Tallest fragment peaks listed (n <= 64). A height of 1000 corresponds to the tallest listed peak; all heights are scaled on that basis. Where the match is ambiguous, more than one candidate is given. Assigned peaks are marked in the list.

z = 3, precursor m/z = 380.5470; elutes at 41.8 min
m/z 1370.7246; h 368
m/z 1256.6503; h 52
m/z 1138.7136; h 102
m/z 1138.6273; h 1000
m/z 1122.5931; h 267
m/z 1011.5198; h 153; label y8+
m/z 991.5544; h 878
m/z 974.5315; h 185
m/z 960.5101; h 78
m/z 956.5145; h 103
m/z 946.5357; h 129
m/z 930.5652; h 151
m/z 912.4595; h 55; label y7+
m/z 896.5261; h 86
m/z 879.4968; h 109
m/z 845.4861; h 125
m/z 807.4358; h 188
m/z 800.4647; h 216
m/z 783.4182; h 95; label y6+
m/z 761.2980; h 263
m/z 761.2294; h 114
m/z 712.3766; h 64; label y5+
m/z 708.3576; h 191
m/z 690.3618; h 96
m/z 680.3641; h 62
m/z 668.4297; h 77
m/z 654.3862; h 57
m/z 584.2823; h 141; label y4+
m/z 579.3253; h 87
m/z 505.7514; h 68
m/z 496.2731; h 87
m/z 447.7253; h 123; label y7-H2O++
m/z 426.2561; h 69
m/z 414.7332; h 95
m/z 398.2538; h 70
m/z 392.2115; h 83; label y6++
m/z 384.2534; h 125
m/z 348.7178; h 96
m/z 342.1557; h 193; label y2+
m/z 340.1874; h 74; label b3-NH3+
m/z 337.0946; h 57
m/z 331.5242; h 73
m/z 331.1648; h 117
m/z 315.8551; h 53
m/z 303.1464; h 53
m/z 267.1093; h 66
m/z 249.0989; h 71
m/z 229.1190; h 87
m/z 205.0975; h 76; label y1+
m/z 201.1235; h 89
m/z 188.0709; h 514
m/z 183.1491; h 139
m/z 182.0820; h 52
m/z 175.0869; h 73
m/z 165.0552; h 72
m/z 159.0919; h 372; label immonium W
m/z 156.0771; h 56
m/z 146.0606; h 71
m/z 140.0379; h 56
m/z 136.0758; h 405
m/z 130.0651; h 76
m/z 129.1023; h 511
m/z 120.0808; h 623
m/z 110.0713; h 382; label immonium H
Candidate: KVEAKLEHW - 99%
Modified residues: none
Calculated mass: 1138.6135 Da
Mass error: +5.0 ppm
Bonds covered: 7 of 8
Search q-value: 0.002
Observed mass: 1138.619 Da

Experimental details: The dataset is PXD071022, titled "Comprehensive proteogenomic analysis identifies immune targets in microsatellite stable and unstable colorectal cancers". The material is from Homo sapiens. Recorded for this sample: material: primary tumor tissue (colon); clinical group: colorectal adenocarcinoma; extract: HLA class I peptides (W6/32 immunoprecipitation). Measurement was carried out with no protease digestion. Mass spectrometer: Orbitrap Ascend.